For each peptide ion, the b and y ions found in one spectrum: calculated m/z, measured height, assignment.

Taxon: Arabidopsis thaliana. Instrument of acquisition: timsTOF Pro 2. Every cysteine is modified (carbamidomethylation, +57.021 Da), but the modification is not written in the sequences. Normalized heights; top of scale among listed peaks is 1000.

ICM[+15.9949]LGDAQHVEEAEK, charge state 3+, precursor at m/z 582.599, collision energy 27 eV
274.12	651 <b2>
347.19	402 <y3>
421.16	568 <b3>
421.21	625 <y7²⁺>
520.75	301 <y9²⁺>
606.78	301 <y11²⁺>
663.32	467 <y12²⁺>
704.35	437 <y6>
736.84	1000 <y13²⁺>
816.85	733 <y14²⁺>
841.41	52 <y7>
1212.55	210 <y11>

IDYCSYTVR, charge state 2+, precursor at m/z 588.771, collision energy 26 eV
375.24	706 <y3>
538.30	675 <y4>
625.33	847 <y5>
785.36	1000 <y6>
948.42	718 <y7>
1063.45	693 <y8>

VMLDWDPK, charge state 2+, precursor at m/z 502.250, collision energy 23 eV
545.27	733 <y4>
645.31	1000 <b5>
660.30	612 <y5>
760.33	509 <b6>
773.38	862 <y6>
904.42	638 <y7>

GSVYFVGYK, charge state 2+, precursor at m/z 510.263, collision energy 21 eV
407.19	887 <b4>
466.27	868 <y4>
613.33	1000 <y5>
776.40	792 <y6>
875.47	594 <y7>

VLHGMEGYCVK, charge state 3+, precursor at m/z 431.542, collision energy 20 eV
406.21	678 <y3>
407.24	783 <b4>
538.28	550 <b5>
569.28	400 <y4>
597.28	850 <y10²⁺>
626.30	1000 <y5>
724.34	228 <b7>
755.34	467 <y6>
1047.44	350 <b9>

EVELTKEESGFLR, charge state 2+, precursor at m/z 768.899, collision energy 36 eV
358.16	531 <b3>
471.24	847 <b4>
579.32	827 <y5>
829.43	214 <b7>
837.41	1000 <y7>
965.51	571 <y8>
1066.55	541 <y9>
1308.68	388 <y11>